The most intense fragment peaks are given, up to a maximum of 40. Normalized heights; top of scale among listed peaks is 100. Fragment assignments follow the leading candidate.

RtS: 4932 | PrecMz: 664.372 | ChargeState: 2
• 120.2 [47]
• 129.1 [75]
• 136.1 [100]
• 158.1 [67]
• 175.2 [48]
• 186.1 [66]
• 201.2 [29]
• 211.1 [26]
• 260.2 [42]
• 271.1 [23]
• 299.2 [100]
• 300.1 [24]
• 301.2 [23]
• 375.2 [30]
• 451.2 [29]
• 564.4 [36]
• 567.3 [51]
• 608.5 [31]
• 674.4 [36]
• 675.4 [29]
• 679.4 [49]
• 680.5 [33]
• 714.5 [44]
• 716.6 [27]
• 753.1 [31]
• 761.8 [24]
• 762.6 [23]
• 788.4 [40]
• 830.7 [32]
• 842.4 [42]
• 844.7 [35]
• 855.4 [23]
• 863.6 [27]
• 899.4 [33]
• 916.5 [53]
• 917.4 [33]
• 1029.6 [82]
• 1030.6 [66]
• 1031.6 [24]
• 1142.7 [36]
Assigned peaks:
mz,ion
129.1,y1-18
158.1,a2
186.1,b2
260.2,y2
271.1,a3
299.2,b3
375.2,y3
674.4,y5
788.4,y6
916.5,y7
917.4,y7 isotope
1029.6,y8
1030.6,y8 isotope
1142.7,y9
Rank 1: NALLQNWLDIK
Reliability: 99%
Calculated mass: 1326.7296 Da
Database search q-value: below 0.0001
Taxon: Mus musculus

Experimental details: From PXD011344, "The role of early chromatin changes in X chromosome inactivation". The biological source of the sample is Mus musculus. Sample details: strain: TX1072 female embryonic stem cell line or derived clone; material: embryonic stem cell nuclear extract; extract: anti-FLAG immunoprecipitation, on-bead digest. Digested with trypsin. MS/MS on Orbitrap Fusion, fragmentation by HCD. The fragment scans are low resolution (about ±0.5 m/z).